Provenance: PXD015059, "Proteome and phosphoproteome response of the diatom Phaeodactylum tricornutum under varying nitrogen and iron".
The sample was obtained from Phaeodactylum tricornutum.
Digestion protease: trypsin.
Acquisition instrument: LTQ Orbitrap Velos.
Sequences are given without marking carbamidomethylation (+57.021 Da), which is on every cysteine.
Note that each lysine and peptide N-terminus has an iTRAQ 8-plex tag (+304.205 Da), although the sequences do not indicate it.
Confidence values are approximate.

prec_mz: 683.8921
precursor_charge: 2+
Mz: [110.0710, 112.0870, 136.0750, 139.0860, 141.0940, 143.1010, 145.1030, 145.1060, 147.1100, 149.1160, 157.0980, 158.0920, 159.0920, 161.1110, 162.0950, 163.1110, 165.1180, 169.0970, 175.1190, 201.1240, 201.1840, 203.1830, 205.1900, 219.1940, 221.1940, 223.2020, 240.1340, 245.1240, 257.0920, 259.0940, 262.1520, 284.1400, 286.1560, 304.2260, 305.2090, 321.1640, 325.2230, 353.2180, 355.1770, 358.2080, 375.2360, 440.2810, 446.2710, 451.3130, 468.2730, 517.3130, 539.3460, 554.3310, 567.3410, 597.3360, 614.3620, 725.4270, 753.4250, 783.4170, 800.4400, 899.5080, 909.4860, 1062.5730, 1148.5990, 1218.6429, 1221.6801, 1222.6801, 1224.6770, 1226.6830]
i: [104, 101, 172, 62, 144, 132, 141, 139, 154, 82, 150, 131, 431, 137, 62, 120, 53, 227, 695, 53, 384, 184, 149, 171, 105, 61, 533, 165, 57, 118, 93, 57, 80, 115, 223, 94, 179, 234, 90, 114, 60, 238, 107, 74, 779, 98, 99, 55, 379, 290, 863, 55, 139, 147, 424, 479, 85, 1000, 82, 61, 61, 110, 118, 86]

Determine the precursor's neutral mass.
Evaluating 2 × (m/z − 1.00728) gives 1365.770 Da.

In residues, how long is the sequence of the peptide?
The peptide is 9 residues long.

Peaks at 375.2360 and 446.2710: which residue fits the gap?
A difference of 71.0350 is observed; it matches alanine (A), residue mass 71.0371.

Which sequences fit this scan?
1. YVWPAALSR (99%)

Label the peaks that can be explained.
y1 +R	175.1190
y2 +S	262.1520
y3 +L	375.2360
y4 +A	446.2710
y5 +A	517.3130
y6 +P	614.3620
y7 +W	800.4400
y8 +V	899.5080
b1 +Y	468.2730
b2 +V	567.3410
b3 +W	753.4250
y1-NH3	158.0920
y2-NH3	245.1240
y3-NH3	358.2080
y6-NH3	597.3360
y7-NH3	783.4170
a1	440.2810
a2	539.3460
a3	725.4270
internal PA	169.0970
internal LS	201.1240
internal PAA	240.1340
internal WP	284.1400
internal VW	286.1560
internal PAAL	353.2180
internal WPA	355.1770
Imm-R-NH3	112.0870
Imm-Y	136.0750
Imm-W	159.0920

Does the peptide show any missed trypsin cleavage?
None.

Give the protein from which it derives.
Importin subunit beta-1/Transportin-1-like TPR repeats domain-containing protein (PTTT1_LOCUS33921, A0A8J9SD51), residues 60 to 68.

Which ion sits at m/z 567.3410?
m/z 567.3410 is due to b2, that is, the first 2 residues (YV), charge 1+.

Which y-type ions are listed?
y1, y2, y3, y4, y5, y6, y7 and y8.